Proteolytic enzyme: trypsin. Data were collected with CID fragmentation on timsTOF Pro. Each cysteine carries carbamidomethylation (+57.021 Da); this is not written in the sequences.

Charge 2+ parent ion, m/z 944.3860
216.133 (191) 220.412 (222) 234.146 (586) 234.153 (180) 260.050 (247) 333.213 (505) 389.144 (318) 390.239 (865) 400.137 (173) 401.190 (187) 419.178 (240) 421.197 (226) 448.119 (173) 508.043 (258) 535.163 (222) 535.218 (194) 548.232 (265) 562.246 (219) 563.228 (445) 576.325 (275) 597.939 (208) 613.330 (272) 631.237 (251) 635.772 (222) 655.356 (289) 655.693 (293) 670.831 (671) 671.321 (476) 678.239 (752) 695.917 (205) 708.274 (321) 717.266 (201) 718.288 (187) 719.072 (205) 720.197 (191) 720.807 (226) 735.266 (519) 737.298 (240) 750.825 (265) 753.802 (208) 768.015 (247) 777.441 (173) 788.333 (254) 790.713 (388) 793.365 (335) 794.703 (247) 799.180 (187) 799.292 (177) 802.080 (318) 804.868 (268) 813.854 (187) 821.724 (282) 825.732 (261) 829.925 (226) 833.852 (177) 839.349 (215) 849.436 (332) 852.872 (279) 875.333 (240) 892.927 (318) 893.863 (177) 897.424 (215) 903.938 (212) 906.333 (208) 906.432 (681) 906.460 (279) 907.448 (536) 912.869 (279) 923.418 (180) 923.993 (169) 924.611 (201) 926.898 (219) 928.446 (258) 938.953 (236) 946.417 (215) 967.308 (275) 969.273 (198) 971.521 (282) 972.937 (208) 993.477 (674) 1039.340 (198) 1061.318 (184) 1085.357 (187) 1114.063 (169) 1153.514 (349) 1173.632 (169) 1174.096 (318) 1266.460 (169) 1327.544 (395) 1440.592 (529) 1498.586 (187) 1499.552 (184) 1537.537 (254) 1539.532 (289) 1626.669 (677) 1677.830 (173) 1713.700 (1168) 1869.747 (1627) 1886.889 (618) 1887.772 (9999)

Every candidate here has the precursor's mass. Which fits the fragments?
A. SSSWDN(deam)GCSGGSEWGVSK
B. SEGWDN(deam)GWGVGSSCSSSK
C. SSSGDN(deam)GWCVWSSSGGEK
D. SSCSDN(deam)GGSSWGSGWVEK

A fits best.

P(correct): 0.90
Ion assignments: 216.133 [y2-H2O], 234.146 [y2], 333.213 [y3], 390.239 [y4], 448.119 [internal-DN(deam)GC], 576.325 [y5], 678.239 [b6], 717.266 [b7-H2O], 720.807 [y14²⁺], 735.266 [b7], 849.436 [y8], 906.432 [y9], 993.477 [y10], 1039.340 [b10], 1153.514 [y11], 1440.592 [y14], 1537.537 [b15-H2O], 1626.669 [y15], 1713.700 [y16], 1887.772 [precursor]